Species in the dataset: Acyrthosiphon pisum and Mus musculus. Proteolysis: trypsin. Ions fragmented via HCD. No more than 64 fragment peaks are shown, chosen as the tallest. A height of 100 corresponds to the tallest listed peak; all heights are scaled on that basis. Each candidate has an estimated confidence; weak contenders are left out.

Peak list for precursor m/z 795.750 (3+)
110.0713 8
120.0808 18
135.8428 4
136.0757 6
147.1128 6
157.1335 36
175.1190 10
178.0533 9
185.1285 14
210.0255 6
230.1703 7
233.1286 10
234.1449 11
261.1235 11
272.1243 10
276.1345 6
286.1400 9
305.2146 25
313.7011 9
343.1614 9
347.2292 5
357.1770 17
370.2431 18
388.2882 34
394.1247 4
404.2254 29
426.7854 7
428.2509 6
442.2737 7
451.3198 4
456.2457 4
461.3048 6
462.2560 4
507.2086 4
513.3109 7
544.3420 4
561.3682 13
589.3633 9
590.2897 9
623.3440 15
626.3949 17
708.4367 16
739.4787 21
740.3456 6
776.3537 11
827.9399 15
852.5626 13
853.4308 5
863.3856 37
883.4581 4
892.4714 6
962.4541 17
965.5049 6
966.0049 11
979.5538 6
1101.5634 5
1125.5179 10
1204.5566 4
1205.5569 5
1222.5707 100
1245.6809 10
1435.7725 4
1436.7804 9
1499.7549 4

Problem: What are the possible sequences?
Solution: AIGDVFQK(tmtpro)PYVSGEADAASR, 99%

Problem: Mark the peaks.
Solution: y12+ at 1222.5707; y9+ at 863.3856; a2+ at 157.1335; y4+ at 404.2254; intact tag at 305.2146; immonium F at 120.0808; y10+ at 962.4541; b4+ at 357.1770; int(FQK(tmtpro)) at 708.4367; y13++ at 827.9399; b2+ at 185.1285; int(QK(tmtpro)) at 561.3682; y15++ M+1 at 966.0049; y8+ at 776.3537; int(PY) at 261.1235; int(PY-CO) at 233.1286; y1+ at 175.1190; int(GDV) at 272.1243; y11+ at 1125.5179; int(IGD) at 286.1400; y6+ at 590.2897; immonium Y at 136.0757; y15++ at 965.5049; int(FQ) at 276.1345; a5+ at 428.2509; y12-H2O+ M+1 at 1205.5569; b5+ at 456.2457; y14-NH3++ at 883.4581; y12-H2O+ at 1204.5566

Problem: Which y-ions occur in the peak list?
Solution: y1, y4, y6, y8, y9, y10, y11, y12, y13 and y15.

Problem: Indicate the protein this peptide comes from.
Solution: Protein phosphatase 1F (Ppm1f, Q8CGA0, Mus musculus), residues 324 to 343.

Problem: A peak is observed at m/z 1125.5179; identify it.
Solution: m/z 1125.5179 is due to y11+, that is, the last 11 residues (YVSGEADAASR), charge 1+.

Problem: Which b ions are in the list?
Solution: b2, b4 and b5.